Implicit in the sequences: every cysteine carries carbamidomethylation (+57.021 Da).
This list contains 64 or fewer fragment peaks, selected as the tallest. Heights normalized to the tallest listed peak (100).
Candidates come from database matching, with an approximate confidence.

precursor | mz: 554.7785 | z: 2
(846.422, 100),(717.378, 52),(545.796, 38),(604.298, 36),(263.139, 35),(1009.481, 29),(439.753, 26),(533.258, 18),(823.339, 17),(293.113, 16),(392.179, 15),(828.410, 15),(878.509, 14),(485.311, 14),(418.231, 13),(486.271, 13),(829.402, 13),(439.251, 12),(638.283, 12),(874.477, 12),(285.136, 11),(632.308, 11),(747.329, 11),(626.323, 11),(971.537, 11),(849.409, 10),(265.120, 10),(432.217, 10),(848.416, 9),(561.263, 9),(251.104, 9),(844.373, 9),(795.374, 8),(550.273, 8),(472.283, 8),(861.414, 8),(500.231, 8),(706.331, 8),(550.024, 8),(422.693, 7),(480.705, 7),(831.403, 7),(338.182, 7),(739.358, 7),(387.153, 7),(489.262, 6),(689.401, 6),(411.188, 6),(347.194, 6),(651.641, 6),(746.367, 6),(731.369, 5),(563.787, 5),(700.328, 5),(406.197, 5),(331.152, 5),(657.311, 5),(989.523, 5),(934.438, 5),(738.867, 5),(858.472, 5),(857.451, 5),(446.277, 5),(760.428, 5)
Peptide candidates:
1. VYELADAEAK: firm
Modified residues: none | Molecular formula: C49H77N11O18 | Precursor error: -2.1 ppm | Intensity explained: 45% | Bonds covered: 7 of 9 | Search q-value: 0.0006 | Protein match: Uncharacterized protein (MXAN_0144, Q1DFZ6) | Position in protein: 687-696 | Species: Myxococcus xanthus | Order taken from the database: E8-K10
Fragment annotation:
ion	m/z
y3	347.194
y4	418.231
y5	533.258
y6	604.298
y7	717.378
y8	846.422
y9	1009.481
b2	263.139
b3	392.179
y8-18	828.410
y8-17	829.402
internal-YE-28	265.120
internal-YE	293.113
internal-ADAE	387.153
internal-YEL	406.197
Probable co-eluting peptide: HPNAGFPGALK [z=2] - y5 485.311, y7 689.401, y9 874.477, y10 971.537

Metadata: Sample origin: Myxococcus xanthus DK 1622. Sample details: strain: DK1622 background; material: cells. Digested with trypsin. Note that the data were acquired on Orbitrap Exploris 480 with HCD fragmentation.